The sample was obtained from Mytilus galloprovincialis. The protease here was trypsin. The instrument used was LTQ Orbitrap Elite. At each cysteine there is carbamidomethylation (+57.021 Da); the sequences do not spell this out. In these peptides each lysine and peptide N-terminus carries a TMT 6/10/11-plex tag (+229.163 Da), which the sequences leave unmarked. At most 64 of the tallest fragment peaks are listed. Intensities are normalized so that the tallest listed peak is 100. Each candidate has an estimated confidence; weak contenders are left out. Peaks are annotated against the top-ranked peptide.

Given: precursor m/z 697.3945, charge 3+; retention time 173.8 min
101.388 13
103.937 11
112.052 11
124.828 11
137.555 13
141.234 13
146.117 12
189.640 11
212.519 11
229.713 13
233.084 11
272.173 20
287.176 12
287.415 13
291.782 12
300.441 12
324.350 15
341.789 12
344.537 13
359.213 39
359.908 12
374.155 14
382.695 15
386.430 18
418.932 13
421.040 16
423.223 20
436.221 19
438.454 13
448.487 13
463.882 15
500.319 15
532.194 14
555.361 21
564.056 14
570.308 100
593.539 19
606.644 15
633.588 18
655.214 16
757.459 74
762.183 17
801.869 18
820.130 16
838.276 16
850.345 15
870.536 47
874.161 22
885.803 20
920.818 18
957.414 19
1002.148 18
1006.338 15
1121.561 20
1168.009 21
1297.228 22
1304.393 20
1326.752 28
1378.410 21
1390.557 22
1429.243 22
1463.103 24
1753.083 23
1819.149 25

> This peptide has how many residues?
The peptide is 17 residues long.

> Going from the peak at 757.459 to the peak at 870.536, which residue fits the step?
The gap is 113.077, which matches leucine or isoleucine (L/I), residue mass 113.084.

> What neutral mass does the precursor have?
Subtract 1.00728 from the m/z and multiply the result by 3: 2089.162 Da.

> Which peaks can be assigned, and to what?
272.17	y2
555.36	y5
757.46	y7
870.54	y8
1326.75	y12
359.21	b1
570.31	b3
1121.56	b8
423.22	internal-PPID

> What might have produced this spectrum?
EPNPPIDEVITTGIIPR
Certainty: 99%

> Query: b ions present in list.
b1, b3 and b8.

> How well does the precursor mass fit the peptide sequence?
The error is -0.3 ppm relative to the theoretical m/z of 697.3947.